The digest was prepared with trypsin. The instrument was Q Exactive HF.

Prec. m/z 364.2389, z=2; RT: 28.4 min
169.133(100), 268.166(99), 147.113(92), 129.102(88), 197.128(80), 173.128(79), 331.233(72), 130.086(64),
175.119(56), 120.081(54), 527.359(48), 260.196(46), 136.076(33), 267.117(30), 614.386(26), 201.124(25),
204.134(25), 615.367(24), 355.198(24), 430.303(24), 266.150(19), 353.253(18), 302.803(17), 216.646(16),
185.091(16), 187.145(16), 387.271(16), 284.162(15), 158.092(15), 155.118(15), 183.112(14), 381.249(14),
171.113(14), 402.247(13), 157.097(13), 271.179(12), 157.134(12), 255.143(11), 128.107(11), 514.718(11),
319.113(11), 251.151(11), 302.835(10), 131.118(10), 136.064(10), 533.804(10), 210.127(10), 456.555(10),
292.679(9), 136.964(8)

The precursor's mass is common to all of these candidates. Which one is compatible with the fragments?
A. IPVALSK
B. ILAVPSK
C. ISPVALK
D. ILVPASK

Candidate C. For the b and y ions, the match counts are 3 for A, 3 for B, 7 for C and 3 for D.

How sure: confident
Fragment annotation: y1-H2O 129.102; y1-NH3 130.086; y1 147.113; a2 173.128; b2-H2O 183.112; b2 201.124; y2 260.196; int(SPV-H2O) 266.150; int(PVA) 268.166; int(SPV) 284.162; y3 331.233; int(SPVA) 355.198; int(PVAL) 381.249; y4 430.303; y5 527.359; y6 614.386